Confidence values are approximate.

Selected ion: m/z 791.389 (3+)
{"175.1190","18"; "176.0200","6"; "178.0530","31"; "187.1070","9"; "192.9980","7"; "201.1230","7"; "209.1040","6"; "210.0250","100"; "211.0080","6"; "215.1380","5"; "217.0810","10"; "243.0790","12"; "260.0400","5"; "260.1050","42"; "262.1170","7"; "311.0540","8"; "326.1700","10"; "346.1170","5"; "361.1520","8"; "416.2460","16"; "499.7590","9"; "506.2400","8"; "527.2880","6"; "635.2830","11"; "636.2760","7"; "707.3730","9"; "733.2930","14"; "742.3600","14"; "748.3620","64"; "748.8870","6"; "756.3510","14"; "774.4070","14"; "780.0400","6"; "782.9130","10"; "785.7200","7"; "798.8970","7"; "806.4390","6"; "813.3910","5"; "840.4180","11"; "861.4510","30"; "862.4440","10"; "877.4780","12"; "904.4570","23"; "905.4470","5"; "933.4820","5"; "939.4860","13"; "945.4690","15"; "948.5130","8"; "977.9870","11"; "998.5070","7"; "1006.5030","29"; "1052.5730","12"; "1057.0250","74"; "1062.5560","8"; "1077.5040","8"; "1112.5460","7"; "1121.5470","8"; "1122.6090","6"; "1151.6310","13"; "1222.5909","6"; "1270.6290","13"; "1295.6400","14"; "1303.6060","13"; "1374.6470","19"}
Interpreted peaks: y1 = 175.1190; y4 = 506.2400; y5 = 635.2830; y6 = 748.3620; y7 = 861.4510; y8 = 998.5070; y8^2 = 499.7590; y11 = 1295.6400; y13^2 = 782.9130; y14^2 = 840.4180; y16^2 = 904.4570; y17^2 = 977.9870; y18^2 = 1006.5030; y19^2 = 1057.0250; b2 = 260.1050; b3 = 361.1520; b10 = 1077.5040; b12 = 1303.6060; b13 = 1374.6470; b14^2 = 756.3510; y13-17^2 = 774.4070; y20-17^2 = 1112.5460; b2-17 = 243.0790; parent-17^3 = 785.7200; internal-AH = 209.1040; internal-GFG = 262.1170
Peptide: MQTGFGADRIPEAHILEMAER
Match probability: 99%
Modifications: none | Molecular formula: C101H162N30O32S2 | Share of listed intensity explained: 52% | Cleavages seen: 14 of 20 | Residues whose order the peaks leave open: M1-Q2, G6-A7, R9-I10, P11-E12, M18-E20

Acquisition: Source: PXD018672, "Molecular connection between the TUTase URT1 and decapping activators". Sample source (organism): Arabidopsis thaliana. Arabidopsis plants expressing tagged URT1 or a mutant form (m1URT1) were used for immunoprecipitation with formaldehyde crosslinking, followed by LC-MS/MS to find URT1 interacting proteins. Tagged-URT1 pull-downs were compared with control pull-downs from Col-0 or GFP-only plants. Protein digestion was performed with trypsin.